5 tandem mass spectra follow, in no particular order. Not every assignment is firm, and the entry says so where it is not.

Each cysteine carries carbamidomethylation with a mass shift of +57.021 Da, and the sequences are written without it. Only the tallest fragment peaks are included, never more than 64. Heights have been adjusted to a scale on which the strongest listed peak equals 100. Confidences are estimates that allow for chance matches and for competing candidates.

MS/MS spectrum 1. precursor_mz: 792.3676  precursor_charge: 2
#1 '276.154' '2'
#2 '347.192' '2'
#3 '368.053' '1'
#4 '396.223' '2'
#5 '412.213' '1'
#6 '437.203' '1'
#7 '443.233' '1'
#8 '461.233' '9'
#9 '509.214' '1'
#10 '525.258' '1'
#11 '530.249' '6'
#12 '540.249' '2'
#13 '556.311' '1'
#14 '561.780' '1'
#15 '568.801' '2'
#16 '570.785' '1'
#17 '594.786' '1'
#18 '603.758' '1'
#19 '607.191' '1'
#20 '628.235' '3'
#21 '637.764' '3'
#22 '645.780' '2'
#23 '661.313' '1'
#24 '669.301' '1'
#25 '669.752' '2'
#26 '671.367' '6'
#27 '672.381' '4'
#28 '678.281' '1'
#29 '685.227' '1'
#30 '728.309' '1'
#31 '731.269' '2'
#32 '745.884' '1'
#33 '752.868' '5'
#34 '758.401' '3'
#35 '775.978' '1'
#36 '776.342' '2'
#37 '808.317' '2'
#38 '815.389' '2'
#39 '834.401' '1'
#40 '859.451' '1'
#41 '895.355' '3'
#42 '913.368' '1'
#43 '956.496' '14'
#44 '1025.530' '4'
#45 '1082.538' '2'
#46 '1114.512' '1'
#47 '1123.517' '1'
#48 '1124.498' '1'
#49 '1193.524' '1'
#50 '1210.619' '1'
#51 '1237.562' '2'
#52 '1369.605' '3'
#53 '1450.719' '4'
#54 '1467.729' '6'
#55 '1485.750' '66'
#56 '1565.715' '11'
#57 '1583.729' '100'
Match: KSSTGS(ph)PTSPINAEK - 65%; alternatively KSS(ph)TGSPTSPINAEK - 15%; alternatively KS(ph)STGSPTSPINAEK - 15%; alternatively KSST(ph)GSPTSPINAEK - 5%
Precursor neutral mass: 1582.721 Da
Matched peaks (first sequence):
#1 '276.154' '2' [y2]
#2 '347.192' '2' [y3]
#3 '368.053' '1' [n/a]
#4 '396.223' '2' [internal PINA]
#5 '412.213' '1' [n/a]
#6 '437.203' '1' [n/a]
#7 '443.233' '1' [b5-H2O]
#8 '461.233' '9' [b5]
#9 '509.214' '1' [n/a]
#10 '525.258' '1' [n/a]
#11 '530.249' '6' [b6-H3PO4]
#12 '540.249' '2' [n/a]
#13 '556.311' '1' [y5-H2O]
#14 '561.780' '1' [n/a]
#15 '568.801' '2' [n/a]
#16 '570.785' '1' [n/a]
#17 '594.786' '1' [n/a]
#18 '603.758' '1' [n/a]
#19 '607.191' '1' [n/a]
#20 '628.235' '3' [b6]
#21 '637.764' '3' [n/a]
#22 '645.780' '2' [b13-H2O 2+]
#23 '661.313' '1' [n/a]
#24 '669.301' '1' [n/a]
#25 '669.752' '2' [n/a]
#26 '671.367' '6' [y6]
#27 '672.381' '4' [n/a]
#28 '678.281' '1' [n/a]
#29 '685.227' '1' [n/a]
#30 '728.309' '1' [y14 2+]
#31 '731.269' '2' [n/a]
#32 '745.884' '1' [n/a]
#33 '752.868' '5' [n/a]
#34 '758.401' '3' [y7]
#35 '775.978' '1' [n/a]
#36 '776.342' '2' [n/a]
#37 '808.317' '2' [b8-H2O]
#38 '815.389' '2' [b9-H3PO4]
#39 '834.401' '1' [n/a]
#40 '859.451' '1' [y8]
#41 '895.355' '3' [b9-H2O]
#42 '913.368' '1' [b9]
#43 '956.496' '14' [y9]
#44 '1025.530' '4' [b11-H3PO4]
#45 '1082.538' '2' [y11-H3PO4]
#46 '1114.512' '1' [n/a]
#47 '1123.517' '1' [b11]
#48 '1124.498' '1' [n/a]
#49 '1193.524' '1' [n/a]
#50 '1210.619' '1' [b13-H3PO4]
#51 '1237.562' '2' [b12]
#52 '1369.605' '3' [n/a]
#53 '1450.719' '4' [n/a]
#54 '1467.729' '6' [n/a]
#55 '1485.750' '66' [n/a]
#56 '1565.715' '11' [n/a]
#57 '1583.729' '100' [precursor]

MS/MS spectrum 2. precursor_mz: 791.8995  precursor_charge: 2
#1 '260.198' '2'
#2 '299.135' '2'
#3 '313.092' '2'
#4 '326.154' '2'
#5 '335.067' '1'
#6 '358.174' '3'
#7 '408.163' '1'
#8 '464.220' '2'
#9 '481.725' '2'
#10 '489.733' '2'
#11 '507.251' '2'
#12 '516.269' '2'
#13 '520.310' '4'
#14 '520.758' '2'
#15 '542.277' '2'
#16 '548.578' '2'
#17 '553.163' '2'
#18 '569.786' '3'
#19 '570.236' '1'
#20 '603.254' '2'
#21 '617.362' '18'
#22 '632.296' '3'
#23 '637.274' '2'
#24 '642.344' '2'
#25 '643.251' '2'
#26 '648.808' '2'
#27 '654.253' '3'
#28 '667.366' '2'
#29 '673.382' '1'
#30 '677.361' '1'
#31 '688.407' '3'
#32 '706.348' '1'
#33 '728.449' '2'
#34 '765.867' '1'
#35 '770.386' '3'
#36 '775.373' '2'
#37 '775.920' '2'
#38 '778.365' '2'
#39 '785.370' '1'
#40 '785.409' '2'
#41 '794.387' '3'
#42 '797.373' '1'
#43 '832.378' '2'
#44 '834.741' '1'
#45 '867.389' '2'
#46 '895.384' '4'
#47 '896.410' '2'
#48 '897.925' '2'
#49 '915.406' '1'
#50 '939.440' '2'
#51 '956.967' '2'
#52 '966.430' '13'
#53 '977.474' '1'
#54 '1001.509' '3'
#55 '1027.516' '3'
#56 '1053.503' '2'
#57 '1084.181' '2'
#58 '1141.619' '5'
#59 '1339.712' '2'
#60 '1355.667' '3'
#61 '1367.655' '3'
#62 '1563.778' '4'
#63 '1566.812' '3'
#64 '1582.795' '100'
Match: M(ox)NPT(-h2o)PDLQAPPYLK - 30%; alternatively another sequence or form - 70%
Precursor neutral mass: 1581.784 Da
Matched peaks:
#1 '260.198' '2' [y2]
#2 '299.135' '2' [n/a]
#3 '313.092' '2' [n/a]
#4 '326.154' '2' [n/a]
#5 '335.067' '1' [n/a]
#6 '358.174' '3' [n/a]
#7 '408.163' '1' [n/a]
#8 '464.220' '2' [n/a]
#9 '481.725' '2' [n/a]
#10 '489.733' '2' [n/a]
#11 '507.251' '2' [n/a]
#12 '516.269' '2' [n/a]
#13 '520.310' '4' [y4]
#14 '520.758' '2' [n/a]
#15 '542.277' '2' [n/a]
#16 '548.578' '2' [n/a]
#17 '553.163' '2' [n/a]
#18 '569.786' '3' [n/a]
#19 '570.236' '1' [n/a]
#20 '603.254' '2' [n/a]
#21 '617.362' '18' [y5]
#22 '632.296' '3' [n/a]
#23 '637.274' '2' [n/a]
#24 '642.344' '2' [n/a]
#25 '643.251' '2' [n/a]
#26 '648.808' '2' [n/a]
#27 '654.253' '3' [b6]
#28 '667.366' '2' [n/a]
#29 '673.382' '1' [n/a]
#30 '677.361' '1' [n/a]
#31 '688.407' '3' [n/a]
#32 '706.348' '1' [n/a]
#33 '728.449' '2' [n/a]
#34 '765.867' '1' [n/a]
#35 '770.386' '3' [n/a]
#36 '775.373' '2' [n/a]
#37 '775.920' '2' [n/a]
#38 '778.365' '2' [n/a]
#39 '785.370' '1' [n/a]
#40 '785.409' '2' [n/a]
#41 '794.387' '3' [n/a]
#42 '797.373' '1' [n/a]
#43 '832.378' '2' [n/a]
#44 '834.741' '1' [n/a]
#45 '867.389' '2' [n/a]
#46 '895.384' '4' [b8]
#47 '896.410' '2' [n/a]
#48 '897.925' '2' [n/a]
#49 '915.406' '1' [n/a]
#50 '939.440' '2' [n/a]
#51 '956.967' '2' [n/a]
#52 '966.430' '13' [b9]
#53 '977.474' '1' [n/a]
#54 '1001.509' '3' [n/a]
#55 '1027.516' '3' [n/a]
#56 '1053.503' '2' [n/a]
#57 '1084.181' '2' [n/a]
#58 '1141.619' '5' [y10]
#59 '1339.712' '2' [n/a]
#60 '1355.667' '3' [n/a]
#61 '1367.655' '3' [n/a]
#62 '1563.778' '4' [n/a]
#63 '1566.812' '3' [n/a]
#64 '1582.795' '100' [n/a]

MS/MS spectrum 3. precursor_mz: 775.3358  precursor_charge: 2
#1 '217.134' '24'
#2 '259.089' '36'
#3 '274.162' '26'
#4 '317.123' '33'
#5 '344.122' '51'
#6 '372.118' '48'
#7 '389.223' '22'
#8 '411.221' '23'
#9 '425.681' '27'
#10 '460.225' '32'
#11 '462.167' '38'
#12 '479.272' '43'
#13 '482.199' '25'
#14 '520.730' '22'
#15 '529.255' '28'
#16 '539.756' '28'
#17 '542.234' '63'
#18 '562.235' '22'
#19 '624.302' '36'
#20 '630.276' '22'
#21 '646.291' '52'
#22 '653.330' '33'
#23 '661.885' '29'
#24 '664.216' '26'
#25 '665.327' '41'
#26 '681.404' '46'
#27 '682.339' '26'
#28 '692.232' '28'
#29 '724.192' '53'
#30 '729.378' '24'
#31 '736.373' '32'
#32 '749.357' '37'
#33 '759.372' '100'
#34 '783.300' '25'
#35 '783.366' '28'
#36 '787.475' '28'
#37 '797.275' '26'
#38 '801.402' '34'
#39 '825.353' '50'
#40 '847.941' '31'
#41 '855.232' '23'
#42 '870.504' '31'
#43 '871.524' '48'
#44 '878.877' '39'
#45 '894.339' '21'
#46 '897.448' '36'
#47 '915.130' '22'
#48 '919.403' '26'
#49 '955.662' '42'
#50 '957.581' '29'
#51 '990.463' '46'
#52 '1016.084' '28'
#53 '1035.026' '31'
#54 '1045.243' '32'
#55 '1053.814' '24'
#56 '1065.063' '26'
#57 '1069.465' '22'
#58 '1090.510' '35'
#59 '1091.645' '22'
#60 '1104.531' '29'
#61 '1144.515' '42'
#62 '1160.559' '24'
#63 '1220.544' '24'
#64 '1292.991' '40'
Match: EEMAVACLPFVDF and a sodium ion in place of a proton (+21.982 Da), position not fixed by the fragments - 40%; alternatively another sequence or form - 60%
Precursor neutral mass: 1548.657 Da
Matched peaks:
#1 '217.134' '24' [n/a]
#2 '259.089' '36' [b2]
#3 '274.162' '26' [n/a]
#4 '317.123' '33' [n/a]
#5 '344.122' '51' [n/a]
#6 '372.118' '48' [b3-H2O]
#7 '389.223' '22' [n/a]
#8 '411.221' '23' [n/a]
#9 '425.681' '27' [n/a]
#10 '460.225' '32' [n/a]
#11 '462.167' '38' [n/a]
#12 '479.272' '43' [n/a]
#13 '482.199' '25' [n/a]
#14 '520.730' '22' [n/a]
#15 '529.255' '28' [n/a]
#16 '539.756' '28' [n/a]
#17 '542.234' '63' [b5-H2O]
#18 '562.235' '22' [n/a]
#19 '624.302' '36' [n/a]
#20 '630.276' '22' [n/a]
#21 '646.291' '52' [y5]
#22 '653.330' '33' [n/a]
#23 '661.885' '29' [n/a]
#24 '664.216' '26' [n/a]
#25 '665.327' '41' [n/a]
#26 '681.404' '46' [n/a]
#27 '682.339' '26' [n/a]
#28 '692.232' '28' [n/a]
#29 '724.192' '53' [n/a]
#30 '729.378' '24' [n/a]
#31 '736.373' '32' [n/a]
#32 '749.357' '37' [n/a]
#33 '759.372' '100' [y6]
#34 '783.300' '25' [n/a]
#35 '783.366' '28' [n/a]
#36 '787.475' '28' [n/a]
#37 '797.275' '26' [n/a]
#38 '801.402' '34' [n/a]
#39 '825.353' '50' [n/a]
#40 '847.941' '31' [n/a]
#41 '855.232' '23' [n/a]
#42 '870.504' '31' [n/a]
#43 '871.524' '48' [n/a]
#44 '878.877' '39' [n/a]
#45 '894.339' '21' [n/a]
#46 '897.448' '36' [n/a]
#47 '915.130' '22' [n/a]
#48 '919.403' '26' [y7]
#49 '955.662' '42' [n/a]
#50 '957.581' '29' [n/a]
#51 '990.463' '46' [n/a]
#52 '1016.084' '28' [n/a]
#53 '1035.026' '31' [n/a]
#54 '1045.243' '32' [n/a]
#55 '1053.814' '24' [n/a]
#56 '1065.063' '26' [n/a]
#57 '1069.465' '22' [n/a]
#58 '1090.510' '35' [n/a]
#59 '1091.645' '22' [n/a]
#60 '1104.531' '29' [n/a]
#61 '1144.515' '42' [n/a]
#62 '1160.559' '24' [y10]
#63 '1220.544' '24' [n/a]
#64 '1292.991' '40' [n/a]

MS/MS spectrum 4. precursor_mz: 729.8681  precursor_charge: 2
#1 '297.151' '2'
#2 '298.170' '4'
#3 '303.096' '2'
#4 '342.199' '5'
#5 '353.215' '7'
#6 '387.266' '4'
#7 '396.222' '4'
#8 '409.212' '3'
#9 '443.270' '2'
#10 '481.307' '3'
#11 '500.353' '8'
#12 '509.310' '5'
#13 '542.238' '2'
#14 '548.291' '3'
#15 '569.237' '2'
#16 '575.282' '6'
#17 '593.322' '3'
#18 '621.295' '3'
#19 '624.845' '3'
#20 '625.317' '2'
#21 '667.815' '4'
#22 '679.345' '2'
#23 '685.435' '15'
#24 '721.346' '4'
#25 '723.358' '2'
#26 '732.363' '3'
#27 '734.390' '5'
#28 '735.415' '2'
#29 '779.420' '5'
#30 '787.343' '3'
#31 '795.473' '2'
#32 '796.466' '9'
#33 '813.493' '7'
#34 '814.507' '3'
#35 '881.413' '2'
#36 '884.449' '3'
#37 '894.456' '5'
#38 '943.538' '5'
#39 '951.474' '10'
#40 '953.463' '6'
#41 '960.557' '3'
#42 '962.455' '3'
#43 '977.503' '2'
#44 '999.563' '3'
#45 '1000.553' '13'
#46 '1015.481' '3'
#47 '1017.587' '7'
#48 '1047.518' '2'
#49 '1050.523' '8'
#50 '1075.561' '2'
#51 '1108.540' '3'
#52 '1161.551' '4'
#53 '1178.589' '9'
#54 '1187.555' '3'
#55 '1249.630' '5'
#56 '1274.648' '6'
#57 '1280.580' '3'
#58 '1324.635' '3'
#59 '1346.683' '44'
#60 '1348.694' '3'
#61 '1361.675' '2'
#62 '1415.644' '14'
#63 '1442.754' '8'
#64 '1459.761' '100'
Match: PSINYYQLADFK - 90%
Theoretical neutral mass: 1457.7191 Da
Error: +1.8 ppm
Precursor neutral mass: 1457.722 Da
Residues the ladder does not order: Y6-Q7, L8-A9, D10-K12
Matched peaks:
#1 '297.151' '2' [n/a]
#2 '298.170' '4' [n/a]
#3 '303.096' '2' [n/a]
#4 '342.199' '5' [n/a]
#5 '353.215' '7' [n/a]
#6 '387.266' '4' [n/a]
#7 '396.222' '4' [n/a]
#8 '409.212' '3' [y3]
#9 '443.270' '2' [n/a]
#10 '481.307' '3' [n/a]
#11 '500.353' '8' [n/a]
#12 '509.310' '5' [n/a]
#13 '542.238' '2' [n/a]
#14 '548.291' '3' [n/a]
#15 '569.237' '2' [n/a]
#16 '575.282' '6' [b5]
#17 '593.322' '3' [y5]
#18 '621.295' '3' [n/a]
#19 '624.845' '3' [n/a]
#20 '625.317' '2' [n/a]
#21 '667.815' '4' [n/a]
#22 '679.345' '2' [n/a]
#23 '685.435' '15' [n/a]
#24 '721.346' '4' [precursor-NH3 2+]
#25 '723.358' '2' [n/a]
#26 '732.363' '3' [n/a]
#27 '734.390' '5' [n/a]
#28 '735.415' '2' [n/a]
#29 '779.420' '5' [n/a]
#30 '787.343' '3' [n/a]
#31 '795.473' '2' [n/a]
#32 '796.466' '9' [n/a]
#33 '813.493' '7' [n/a]
#34 '814.507' '3' [n/a]
#35 '881.413' '2' [n/a]
#36 '884.449' '3' [y7]
#37 '894.456' '5' [n/a]
#38 '943.538' '5' [n/a]
#39 '951.474' '10' [n/a]
#40 '953.463' '6' [n/a]
#41 '960.557' '3' [n/a]
#42 '962.455' '3' [b8-NH3]
#43 '977.503' '2' [n/a]
#44 '999.563' '3' [n/a]
#45 '1000.553' '13' [n/a]
#46 '1015.481' '3' [n/a]
#47 '1017.587' '7' [n/a]
#48 '1047.518' '2' [y8]
#49 '1050.523' '8' [b9]
#50 '1075.561' '2' [n/a]
#51 '1108.540' '3' [n/a]
#52 '1161.551' '4' [y9]
#53 '1178.589' '9' [n/a]
#54 '1187.555' '3' [n/a]
#55 '1249.630' '5' [n/a]
#56 '1274.648' '6' [y10]
#57 '1280.580' '3' [n/a]
#58 '1324.635' '3' [n/a]
#59 '1346.683' '44' [n/a]
#60 '1348.694' '3' [n/a]
#61 '1361.675' '2' [y11]
#62 '1415.644' '14' [n/a]
#63 '1442.754' '8' [n/a]
#64 '1459.761' '100' [n/a]

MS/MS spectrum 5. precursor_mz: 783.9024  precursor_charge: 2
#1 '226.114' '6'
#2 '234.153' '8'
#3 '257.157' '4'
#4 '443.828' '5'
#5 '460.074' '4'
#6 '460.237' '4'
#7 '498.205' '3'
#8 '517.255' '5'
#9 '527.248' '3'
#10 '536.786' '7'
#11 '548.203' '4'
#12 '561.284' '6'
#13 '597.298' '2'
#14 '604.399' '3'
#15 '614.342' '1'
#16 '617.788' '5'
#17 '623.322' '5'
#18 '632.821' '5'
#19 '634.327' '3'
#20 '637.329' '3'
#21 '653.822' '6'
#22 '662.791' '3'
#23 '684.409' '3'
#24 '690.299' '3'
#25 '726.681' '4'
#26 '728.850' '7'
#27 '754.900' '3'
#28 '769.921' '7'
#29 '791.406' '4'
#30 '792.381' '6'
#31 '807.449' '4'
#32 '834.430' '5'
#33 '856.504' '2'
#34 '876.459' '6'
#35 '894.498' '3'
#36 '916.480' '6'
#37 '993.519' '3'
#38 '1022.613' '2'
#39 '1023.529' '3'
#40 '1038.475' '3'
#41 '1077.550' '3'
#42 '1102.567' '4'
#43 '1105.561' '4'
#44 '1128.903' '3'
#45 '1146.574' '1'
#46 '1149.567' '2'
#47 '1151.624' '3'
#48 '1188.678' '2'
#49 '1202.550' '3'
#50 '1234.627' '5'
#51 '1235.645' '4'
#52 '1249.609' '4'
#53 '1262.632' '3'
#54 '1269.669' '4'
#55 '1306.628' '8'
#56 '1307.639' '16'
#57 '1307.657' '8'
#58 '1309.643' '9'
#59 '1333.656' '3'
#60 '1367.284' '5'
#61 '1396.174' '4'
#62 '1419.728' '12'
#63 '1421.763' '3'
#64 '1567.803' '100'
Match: FLGFWYEIALASK plus a sodium ion in place of a proton (+21.982 Da), site not determined - 40%; alternatively another sequence or form - 60%
Precursor neutral mass: 1565.790 Da
Matched peaks:
#1 '226.114' '6' [n/a]
#2 '234.153' '8' [n/a]
#3 '257.157' '4' [n/a]
#4 '443.828' '5' [n/a]
#5 '460.074' '4' [n/a]
#6 '460.237' '4' [n/a]
#7 '498.205' '3' [n/a]
#8 '517.255' '5' [n/a]
#9 '527.248' '3' [n/a]
#10 '536.786' '7' [n/a]
#11 '548.203' '4' [n/a]
#12 '561.284' '6' [n/a]
#13 '597.298' '2' [n/a]
#14 '604.399' '3' [n/a]
#15 '614.342' '1' [n/a]
#16 '617.788' '5' [n/a]
#17 '623.322' '5' [n/a]
#18 '632.821' '5' [n/a]
#19 '634.327' '3' [n/a]
#20 '637.329' '3' [n/a]
#21 '653.822' '6' [y11 2+]
#22 '662.791' '3' [n/a]
#23 '684.409' '3' [n/a]
#24 '690.299' '3' [n/a]
#25 '726.681' '4' [n/a]
#26 '728.850' '7' [n/a]
#27 '754.900' '3' [n/a]
#28 '769.921' '7' [n/a]
#29 '791.406' '4' [n/a]
#30 '792.381' '6' [n/a]
#31 '807.449' '4' [n/a]
#32 '834.430' '5' [n/a]
#33 '856.504' '2' [n/a]
#34 '876.459' '6' [n/a]
#35 '894.498' '3' [n/a]
#36 '916.480' '6' [y8]
#37 '993.519' '3' [n/a]
#38 '1022.613' '2' [n/a]
#39 '1023.529' '3' [n/a]
#40 '1038.475' '3' [n/a]
#41 '1077.550' '3' [n/a]
#42 '1102.567' '4' [y9]
#43 '1105.561' '4' [n/a]
#44 '1128.903' '3' [n/a]
#45 '1146.574' '1' [n/a]
#46 '1149.567' '2' [n/a]
#47 '1151.624' '3' [n/a]
#48 '1188.678' '2' [n/a]
#49 '1202.550' '3' [n/a]
#50 '1234.627' '5' [a10]
#51 '1235.645' '4' [n/a]
#52 '1249.609' '4' [y10]
#53 '1262.632' '3' [b10]
#54 '1269.669' '4' [n/a]
#55 '1306.628' '8' [y11]
#56 '1307.639' '16' [n/a]
#57 '1307.657' '8' [n/a]
#58 '1309.643' '9' [n/a]
#59 '1333.656' '3' [b11]
#60 '1367.284' '5' [n/a]
#61 '1396.174' '4' [n/a]
#62 '1419.728' '12' [y12]
#63 '1421.763' '3' [n/a]
#64 '1567.803' '100' [n/a]

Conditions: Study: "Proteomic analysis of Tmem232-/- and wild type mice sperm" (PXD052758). Source organism: Mus musculus. The peptides result from digestion with trypsin. Spectrometer: timsTOF Pro. Fragments with a clear isotope pattern were recalculated as singly charged ions.